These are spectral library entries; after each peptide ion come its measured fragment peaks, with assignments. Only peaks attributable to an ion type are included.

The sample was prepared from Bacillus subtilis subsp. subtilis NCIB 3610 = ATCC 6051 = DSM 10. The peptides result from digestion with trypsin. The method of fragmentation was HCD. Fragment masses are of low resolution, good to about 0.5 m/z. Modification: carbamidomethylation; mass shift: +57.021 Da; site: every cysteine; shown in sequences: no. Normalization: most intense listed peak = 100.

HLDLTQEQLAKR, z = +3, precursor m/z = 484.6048
Mz 223.16 Int 60 [a2],
Mz 240.16 Int 25 [b4²⁺],
Mz 251.17 Int 65 [b2],
Mz 303.26 Int 19 [y2],
Mz 354.74 Int 81 [b6²⁺],
Mz 366.11 Int 38 [b3],
Mz 374.29 Int 81 [y3],
Mz 375.27 Int 19 [y3 iso1],
Mz 419.12 Int 23 [b7²⁺],
Mz 479.39 Int 100 [b4],
Mz 487.25 Int 95 [y4],
Mz 488.27 Int 22 [y4 iso1],
Mz 580.17 Int 27 [b5],
Mz 598.27 Int 29 [y5-NH3],
Mz 601.22 Int 18 [y10²⁺],
Mz 615.31 Int 56 [y5],
Mz 616.40 Int 21 [y5 iso1],
Mz 708.14 Int 34 [b6],
Mz 744.30 Int 33 [y6],
Mz 745.43 Int 19 [y6 iso1],
Mz 837.22 Int 19 [b7]
Assignment confidence: 99%

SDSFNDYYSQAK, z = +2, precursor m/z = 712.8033
Mz 203.12 Int 89 [b2],
Mz 218.19 Int 47 [y2],
Mz 262.04 Int 18 [a3],
Mz 272.03 Int 94 [b3-H2O],
Mz 290.25 Int 74 [b3],
Mz 328.27 Int 33 [y3-H2O],
Mz 346.22 Int 31 [y3],
Mz 416.16 Int 18 [y4-NH3],
Mz 433.20 Int 100 [y4],
Mz 596.24 Int 68 [y5],
Mz 759.25 Int 86 [y6],
Mz 760.21 Int 21 [y6 iso1],
Mz 874.15 Int 70 [y7],
Mz 988.37 Int 97 [y8],
Mz 989.42 Int 33 [y8 iso1],
Mz 1135.58 Int 21 [y9]
Assignment confidence: 99%